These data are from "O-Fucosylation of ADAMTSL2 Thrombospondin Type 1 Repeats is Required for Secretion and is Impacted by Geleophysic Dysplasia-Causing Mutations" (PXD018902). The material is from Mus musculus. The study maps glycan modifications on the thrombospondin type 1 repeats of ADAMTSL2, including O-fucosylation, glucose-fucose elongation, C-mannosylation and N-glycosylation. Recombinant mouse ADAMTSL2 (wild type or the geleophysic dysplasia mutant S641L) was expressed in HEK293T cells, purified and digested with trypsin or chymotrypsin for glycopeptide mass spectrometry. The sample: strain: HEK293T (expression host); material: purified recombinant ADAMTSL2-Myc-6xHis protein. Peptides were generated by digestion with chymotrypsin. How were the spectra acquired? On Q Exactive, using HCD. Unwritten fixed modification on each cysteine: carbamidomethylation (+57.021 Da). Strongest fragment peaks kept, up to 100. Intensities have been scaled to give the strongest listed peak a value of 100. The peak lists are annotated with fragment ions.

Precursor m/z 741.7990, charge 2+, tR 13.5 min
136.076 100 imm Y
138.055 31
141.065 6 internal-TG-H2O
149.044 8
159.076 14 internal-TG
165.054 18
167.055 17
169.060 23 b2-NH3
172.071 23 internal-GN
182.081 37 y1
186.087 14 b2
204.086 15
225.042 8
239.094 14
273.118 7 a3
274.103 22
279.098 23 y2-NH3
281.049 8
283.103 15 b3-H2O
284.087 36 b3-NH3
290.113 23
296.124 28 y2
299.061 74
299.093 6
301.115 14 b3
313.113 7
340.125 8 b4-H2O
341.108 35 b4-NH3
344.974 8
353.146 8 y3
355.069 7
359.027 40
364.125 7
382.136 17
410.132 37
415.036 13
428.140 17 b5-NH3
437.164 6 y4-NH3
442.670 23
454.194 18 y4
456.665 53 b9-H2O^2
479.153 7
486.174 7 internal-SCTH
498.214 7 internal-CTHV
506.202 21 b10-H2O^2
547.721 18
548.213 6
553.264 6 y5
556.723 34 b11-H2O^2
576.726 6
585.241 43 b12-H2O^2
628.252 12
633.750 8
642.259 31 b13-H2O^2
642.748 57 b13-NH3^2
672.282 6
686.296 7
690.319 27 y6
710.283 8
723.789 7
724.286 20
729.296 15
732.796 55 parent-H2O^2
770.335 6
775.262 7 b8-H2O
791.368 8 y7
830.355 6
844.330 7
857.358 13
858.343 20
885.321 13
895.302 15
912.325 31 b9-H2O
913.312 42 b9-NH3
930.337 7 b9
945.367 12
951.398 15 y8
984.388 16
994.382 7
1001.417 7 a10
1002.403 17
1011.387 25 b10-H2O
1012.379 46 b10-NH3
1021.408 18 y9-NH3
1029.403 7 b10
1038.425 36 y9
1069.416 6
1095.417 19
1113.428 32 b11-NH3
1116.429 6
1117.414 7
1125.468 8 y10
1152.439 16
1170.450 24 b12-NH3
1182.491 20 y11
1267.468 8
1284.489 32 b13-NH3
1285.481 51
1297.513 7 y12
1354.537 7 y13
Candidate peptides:
- QGDGSSCTHVTGNY (99%)
PTMs: only the fixed ones
Molecular formula: C58H87N19O25S
Monoisotopic mass: 1481.5841 Da
Precursor error: -0.5 ppm
Matched intensity: 60%
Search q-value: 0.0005
Protein: ADAMTS-like protein 2 (Adamtsl2, Q7TSK7)
Organism: Mus musculus
Order not fixed by the main ion series: none